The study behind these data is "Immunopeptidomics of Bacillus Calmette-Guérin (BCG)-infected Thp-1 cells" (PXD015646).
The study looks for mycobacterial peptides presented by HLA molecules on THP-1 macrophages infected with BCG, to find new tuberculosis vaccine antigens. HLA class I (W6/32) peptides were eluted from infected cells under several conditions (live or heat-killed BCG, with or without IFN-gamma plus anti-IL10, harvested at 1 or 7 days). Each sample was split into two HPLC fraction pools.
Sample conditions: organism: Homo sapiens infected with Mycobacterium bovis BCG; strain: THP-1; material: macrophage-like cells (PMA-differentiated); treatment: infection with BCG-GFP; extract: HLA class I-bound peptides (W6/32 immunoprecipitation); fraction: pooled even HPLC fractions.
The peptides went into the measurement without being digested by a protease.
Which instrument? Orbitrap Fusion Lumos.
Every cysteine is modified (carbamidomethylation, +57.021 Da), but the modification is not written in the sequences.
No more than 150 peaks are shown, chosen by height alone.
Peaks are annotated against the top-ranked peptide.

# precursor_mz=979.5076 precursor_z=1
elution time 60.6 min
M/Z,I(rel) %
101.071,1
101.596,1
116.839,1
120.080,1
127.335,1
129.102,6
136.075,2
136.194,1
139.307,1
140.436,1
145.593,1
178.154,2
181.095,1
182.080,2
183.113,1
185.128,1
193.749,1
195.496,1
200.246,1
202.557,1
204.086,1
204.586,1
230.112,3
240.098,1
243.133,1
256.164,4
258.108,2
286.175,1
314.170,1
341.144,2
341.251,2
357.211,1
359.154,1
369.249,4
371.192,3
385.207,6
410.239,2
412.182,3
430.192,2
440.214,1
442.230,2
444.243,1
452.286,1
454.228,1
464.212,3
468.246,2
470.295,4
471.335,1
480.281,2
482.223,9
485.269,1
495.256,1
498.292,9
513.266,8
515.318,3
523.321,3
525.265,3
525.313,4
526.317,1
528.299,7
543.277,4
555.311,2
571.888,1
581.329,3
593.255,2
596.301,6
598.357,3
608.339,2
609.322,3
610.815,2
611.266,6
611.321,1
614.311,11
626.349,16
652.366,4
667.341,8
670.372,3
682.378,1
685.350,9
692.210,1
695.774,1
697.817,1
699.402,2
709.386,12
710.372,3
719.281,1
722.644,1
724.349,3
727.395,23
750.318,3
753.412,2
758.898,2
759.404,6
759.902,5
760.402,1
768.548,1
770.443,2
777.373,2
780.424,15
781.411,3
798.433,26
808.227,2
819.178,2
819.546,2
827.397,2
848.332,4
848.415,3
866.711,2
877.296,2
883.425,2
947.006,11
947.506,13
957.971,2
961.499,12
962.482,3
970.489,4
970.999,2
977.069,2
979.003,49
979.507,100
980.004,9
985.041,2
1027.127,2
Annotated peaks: 101.071 immonium Q | 136.075 immonium Y | 182.080 y1 | 185.128 b2 | 230.112 int. QT | 240.098 int. EQ-H2O | 243.133 int. LE | 256.164 b3 | 258.108 int. EQ | 314.170 int. ALE | 341.144 int. EQT-H2O | 341.251 a4 | 359.154 int. EQT | 369.249 b4 | 371.192 int. LEQ | 385.207 int. AALE | 430.192 int. EQTA | 442.230 int. ALEQ | 464.212 y4-H2O | 470.295 a5 | 480.281 b5-H2O | 482.223 y4 | 498.292 b5 | 593.255 y5-H2O | 598.357 a6 | 608.339 b6-H2O | 609.322 b6-NH3 | 611.266 y5 | 626.349 b6 | 699.402 a7 | 709.386 b7-H2O | 710.372 b7-NH3 | 724.349 y6 | 727.395 b7 | 770.443 a8 | 777.373 y7-H2O | 780.424 b8-H2O | 781.411 b8-NH3 | 798.433 b8 | 848.415 y8-H2O | 961.499 parent-H2O | 962.482 parent-NH3 | 979.507 parent
Candidates:
  IAALEQTAY	0.99
Modifications: none
Calculated mass: 978.5022 Da
Protein match: Protein ARV1 (ARV1, Q9H2C2)
Residues: 146-154
Precursor neutral mass: 978.500 Da
Residues the ladder does not order: I1-A2